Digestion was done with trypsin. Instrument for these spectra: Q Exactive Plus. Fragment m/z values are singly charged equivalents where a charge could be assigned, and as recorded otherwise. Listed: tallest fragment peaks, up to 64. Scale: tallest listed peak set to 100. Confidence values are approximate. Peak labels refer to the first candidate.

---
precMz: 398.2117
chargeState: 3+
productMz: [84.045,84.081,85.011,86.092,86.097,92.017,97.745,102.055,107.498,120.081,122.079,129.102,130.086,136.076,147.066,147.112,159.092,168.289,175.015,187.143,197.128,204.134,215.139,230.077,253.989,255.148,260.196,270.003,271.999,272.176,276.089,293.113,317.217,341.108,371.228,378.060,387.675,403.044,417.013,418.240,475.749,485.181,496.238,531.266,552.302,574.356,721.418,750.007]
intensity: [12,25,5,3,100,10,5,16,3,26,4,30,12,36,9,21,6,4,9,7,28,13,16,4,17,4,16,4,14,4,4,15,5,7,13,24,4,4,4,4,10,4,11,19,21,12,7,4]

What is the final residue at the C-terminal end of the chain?
It is lysine (K).

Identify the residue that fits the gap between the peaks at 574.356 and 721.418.
The spacing of 147.062 matches phenylalanine (F), whose residue mass is 147.068.

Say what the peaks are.
  147.112 y(1)+ +K
  204.134 y(2)+ +G
  317.217 y(3)+ +L
  574.356 y(5)+ +EK
  721.418 y(6)+ +F
  418.240 y(7)++ +N
  475.749 y(8)++ +D
  129.102 y(1)-H2O+
  130.086 y(1)-NH3+
  531.266 y(9)-H2O++
  215.139 a(2)+
  371.228 internal-EKL
  84.045 E-H2O immonium
  84.081 K-NH3 immonium
  86.097 L/I immonium
  102.055 E immonium
  120.081 F immonium

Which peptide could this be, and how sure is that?
IEDNFEKLGK [0.99]

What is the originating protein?
N-acetylmuramoyl-L-alanine amidase (SAMN05444388_10255, A0A1M6XRN2), residues 183 to 192 (not unique: other genes encoding it, 1).

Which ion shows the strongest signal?
The peak at m/z 86.097 comes from L/I immonium, that is, the immonium ion of leucine or isoleucine.

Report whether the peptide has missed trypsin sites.
Missed after K7; count 1.